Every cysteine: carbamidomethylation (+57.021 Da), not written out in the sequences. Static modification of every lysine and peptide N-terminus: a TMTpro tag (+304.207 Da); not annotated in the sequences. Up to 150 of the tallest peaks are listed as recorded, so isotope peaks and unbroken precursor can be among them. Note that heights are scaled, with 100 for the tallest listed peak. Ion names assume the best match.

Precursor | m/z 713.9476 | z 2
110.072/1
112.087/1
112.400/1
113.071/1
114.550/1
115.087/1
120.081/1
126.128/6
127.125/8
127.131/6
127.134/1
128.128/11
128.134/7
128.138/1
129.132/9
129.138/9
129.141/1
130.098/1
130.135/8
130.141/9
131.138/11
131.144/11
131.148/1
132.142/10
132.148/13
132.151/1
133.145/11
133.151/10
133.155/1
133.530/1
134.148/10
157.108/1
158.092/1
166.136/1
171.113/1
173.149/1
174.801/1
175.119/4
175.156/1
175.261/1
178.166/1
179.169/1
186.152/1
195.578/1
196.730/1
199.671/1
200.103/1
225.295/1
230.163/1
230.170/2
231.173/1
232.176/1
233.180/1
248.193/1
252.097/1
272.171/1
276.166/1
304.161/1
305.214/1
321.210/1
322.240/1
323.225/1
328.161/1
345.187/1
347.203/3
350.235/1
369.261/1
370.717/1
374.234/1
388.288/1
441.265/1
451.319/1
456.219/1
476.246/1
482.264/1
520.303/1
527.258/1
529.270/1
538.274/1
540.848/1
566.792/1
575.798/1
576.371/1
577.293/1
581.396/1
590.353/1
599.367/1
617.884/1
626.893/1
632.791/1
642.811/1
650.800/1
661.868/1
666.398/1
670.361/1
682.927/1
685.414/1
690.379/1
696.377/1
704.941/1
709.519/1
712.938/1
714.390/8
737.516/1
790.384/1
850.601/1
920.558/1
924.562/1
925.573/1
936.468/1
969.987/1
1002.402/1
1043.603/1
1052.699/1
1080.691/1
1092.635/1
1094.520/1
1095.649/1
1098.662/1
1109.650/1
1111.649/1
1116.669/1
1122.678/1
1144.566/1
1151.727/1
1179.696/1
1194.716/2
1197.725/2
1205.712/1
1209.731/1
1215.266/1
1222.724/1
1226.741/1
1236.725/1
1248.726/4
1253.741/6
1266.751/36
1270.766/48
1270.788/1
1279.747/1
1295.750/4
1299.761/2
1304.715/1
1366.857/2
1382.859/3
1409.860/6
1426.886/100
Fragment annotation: y1 +R at 175.119, y2 +T at 276.166, y3 +A at 347.203, y4 +E at 476.246, y5 +T at 577.293, y6 +L at 690.379, b1 +K at 737.516, b2 +L at 850.601, b4 +TE at 1080.691, b4(2+) at 540.848, b5 +A at 1151.727, b5(2+) at 576.371, b6(2+) +T at 626.893, y1-18 at 157.108, y1-17 at 158.092, b6-18(2+) at 617.884, a1 at 709.519, a4 at 1052.699, prec-18(2+) at 704.941, prec at 1426.886, immonium R-17 at 112.087, cleaved tag at 305.214, tag reporter at 126.128, tag reporter at 127.125, tag reporter at 127.131, tag reporter at 127.134, tag reporter at 128.128, tag reporter at 128.134, tag reporter at 128.138, tag reporter at 129.132, tag reporter at 129.138, tag reporter at 129.141, tag reporter at 130.135, tag reporter at 130.141, tag reporter at 131.138, tag reporter at 131.144, tag reporter at 131.148, tag reporter at 132.142, tag reporter at 132.148, tag reporter at 132.151, tag reporter at 133.145, tag reporter at 133.151, tag reporter at 133.155, tag reporter at 134.148
Proposed peptide: KLTEATR (fairly confident, 90%)
Modified residues: only the fixed ones; Backbone bonds with an ion: 6 of 6; Taxon: Python bivittatus

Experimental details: The biological material was derived from Python bivittatus. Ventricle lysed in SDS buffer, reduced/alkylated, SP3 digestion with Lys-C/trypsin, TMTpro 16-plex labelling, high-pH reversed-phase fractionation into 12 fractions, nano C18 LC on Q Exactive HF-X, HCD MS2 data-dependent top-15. Experimental condition: material: heart ventricle tissue; mixed: pooled feeding timepoints (TMT multiplex). The digestion used trypsin. Acquisition instrument: Q Exactive HF-X. Fragment peaks have been charge-reduced to 1+ wherever their charge could be determined.